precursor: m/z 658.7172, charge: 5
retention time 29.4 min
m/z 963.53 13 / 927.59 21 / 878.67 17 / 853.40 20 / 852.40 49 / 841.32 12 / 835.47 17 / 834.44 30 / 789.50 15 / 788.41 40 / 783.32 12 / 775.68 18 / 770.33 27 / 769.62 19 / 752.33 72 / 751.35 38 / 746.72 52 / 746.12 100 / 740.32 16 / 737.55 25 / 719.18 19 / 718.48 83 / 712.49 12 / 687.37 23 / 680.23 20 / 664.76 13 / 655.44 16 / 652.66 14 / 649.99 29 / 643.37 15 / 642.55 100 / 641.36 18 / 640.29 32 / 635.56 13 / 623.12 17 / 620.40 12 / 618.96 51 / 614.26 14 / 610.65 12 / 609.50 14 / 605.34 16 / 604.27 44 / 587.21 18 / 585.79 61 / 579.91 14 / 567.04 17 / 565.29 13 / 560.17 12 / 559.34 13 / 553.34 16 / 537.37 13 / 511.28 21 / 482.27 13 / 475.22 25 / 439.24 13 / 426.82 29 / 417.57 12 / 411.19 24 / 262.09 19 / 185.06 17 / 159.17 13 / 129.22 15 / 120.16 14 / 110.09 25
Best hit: SVNTHGAQSLHPSDGHEVALDTAITM(ox)ENVSR
Chance of being right: 99%
Mods: oxidation on M26 | Chemical formula: C135H217N43O51S | Calculated mass: 3288.5429 Da | Precursor mass error: +2.0 ppm | Residues whose order the peaks leave open: S1-H11, P12-E17, L20-D21, A23-I24, N28-V29, S30-R31
Peak assignments:
- immonium H, 110.09
- a2+, 159.17
- y2+, 262.09
- y7++, 426.82
- y4+, 475.22
- b11++, 567.04
- b17+++, 585.79
- y5+, 604.27
- y5+ iso1, 605.34
- b18+++, 618.96
- b19+++, 642.55
- precursor-H2O^5, 655.44
- b21+++, 718.48
- y6+, 751.35
- b22+++, 752.33
- y7+, 852.40
- y7+ iso1, 853.40
- b18++, 927.59

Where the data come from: Which instrument and fragmentation? Orbitrap Fusion ETD and HCD. MS2 resolution: low (0.5 m/z tolerance). Sample: chemically synthesised peptides.